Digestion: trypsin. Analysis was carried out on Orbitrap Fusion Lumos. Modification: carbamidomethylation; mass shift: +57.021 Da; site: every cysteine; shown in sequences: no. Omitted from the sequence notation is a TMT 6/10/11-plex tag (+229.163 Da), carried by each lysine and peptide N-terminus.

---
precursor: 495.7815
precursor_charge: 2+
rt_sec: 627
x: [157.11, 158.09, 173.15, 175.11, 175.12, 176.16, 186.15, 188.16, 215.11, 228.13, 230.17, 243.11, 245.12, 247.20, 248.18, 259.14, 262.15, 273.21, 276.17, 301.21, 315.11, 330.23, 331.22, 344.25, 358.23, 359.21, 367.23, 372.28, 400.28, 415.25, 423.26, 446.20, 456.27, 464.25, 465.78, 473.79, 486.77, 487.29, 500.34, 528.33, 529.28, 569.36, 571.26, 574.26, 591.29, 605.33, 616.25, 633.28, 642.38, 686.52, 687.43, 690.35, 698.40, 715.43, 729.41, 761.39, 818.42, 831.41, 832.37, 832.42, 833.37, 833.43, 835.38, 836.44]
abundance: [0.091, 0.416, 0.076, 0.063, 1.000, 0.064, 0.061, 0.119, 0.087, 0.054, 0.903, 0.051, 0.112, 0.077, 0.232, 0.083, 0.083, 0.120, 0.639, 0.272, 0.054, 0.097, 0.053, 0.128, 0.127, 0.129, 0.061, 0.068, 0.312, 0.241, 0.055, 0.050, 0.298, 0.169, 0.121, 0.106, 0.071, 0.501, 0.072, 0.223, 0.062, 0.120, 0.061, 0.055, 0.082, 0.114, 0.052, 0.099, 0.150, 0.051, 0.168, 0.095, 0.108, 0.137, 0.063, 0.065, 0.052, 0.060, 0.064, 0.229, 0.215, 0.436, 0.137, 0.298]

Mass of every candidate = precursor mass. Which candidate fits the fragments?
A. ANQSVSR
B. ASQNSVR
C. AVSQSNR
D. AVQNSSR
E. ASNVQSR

D (AVQNSSR). A count of matched b and y ions gives 6 for A, 3 for B, 5 for C, 9 for D and 5 for E.

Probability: 0.99
Peak annotations:
y_1-H2O	157.11
y_1-NH3	158.09
y_1	175.12
cleaved tag	230.17
y_2-NH3	245.12
y_2	262.15
a_1	273.21
b_1	301.21
a_2	372.28
b_2	400.28
y_4-NH3	446.20
prec-H2O++	486.77
a_3	500.34
b_3	528.33
y_5-NH3	574.26
y_5	591.29
b_4	642.38
y_6	690.35
b_5	729.41